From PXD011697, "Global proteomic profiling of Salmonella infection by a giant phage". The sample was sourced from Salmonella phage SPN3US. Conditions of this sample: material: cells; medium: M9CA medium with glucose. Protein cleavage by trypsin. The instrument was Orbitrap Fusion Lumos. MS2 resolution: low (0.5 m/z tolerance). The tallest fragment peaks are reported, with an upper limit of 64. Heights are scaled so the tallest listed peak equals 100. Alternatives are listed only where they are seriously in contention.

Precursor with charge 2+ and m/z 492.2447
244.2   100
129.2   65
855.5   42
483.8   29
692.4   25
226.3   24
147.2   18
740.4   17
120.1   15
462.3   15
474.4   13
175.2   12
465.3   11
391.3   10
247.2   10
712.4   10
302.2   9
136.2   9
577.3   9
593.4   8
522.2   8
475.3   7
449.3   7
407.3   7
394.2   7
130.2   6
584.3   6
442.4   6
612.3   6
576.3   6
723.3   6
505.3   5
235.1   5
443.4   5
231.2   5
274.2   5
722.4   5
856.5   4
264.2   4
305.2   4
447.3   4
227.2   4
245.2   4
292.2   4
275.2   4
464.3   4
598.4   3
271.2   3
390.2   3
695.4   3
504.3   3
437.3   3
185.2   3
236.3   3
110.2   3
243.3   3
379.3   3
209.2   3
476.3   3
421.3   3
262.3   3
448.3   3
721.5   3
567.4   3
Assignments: y1 +K (147.2), y2 +P (244.2), y3 +F (391.3), y4 +A (462.3), y5 +D (577.3), y6 +D (692.4), y7 +Y (855.5), b2 +KY (292.2), b3 +D (407.3), b4 +D (522.2), b5 +A (593.4), b6 +F (740.4), y1-H2O (129.2), y2-H2O (226.3), b2-H2O (274.2), b3-NH3 (390.2), b4-H2O (504.3), b4-NH3 (505.3), b5-NH3 (576.3), b6-H2O (722.4), b6-NH3 (723.3), a2 (264.2), a3 (379.3), a6 (712.4), imm. F (120.1), imm. Y (136.2), y7 13C (856.5)
Peptide call: KYDDAFPK 0.99
Monoisotopic mass: 982.4760 Da
Precursor mass error: -1.2 ppm
Precursor neutral mass: 982.475 Da
Residues whose order the peaks leave open: none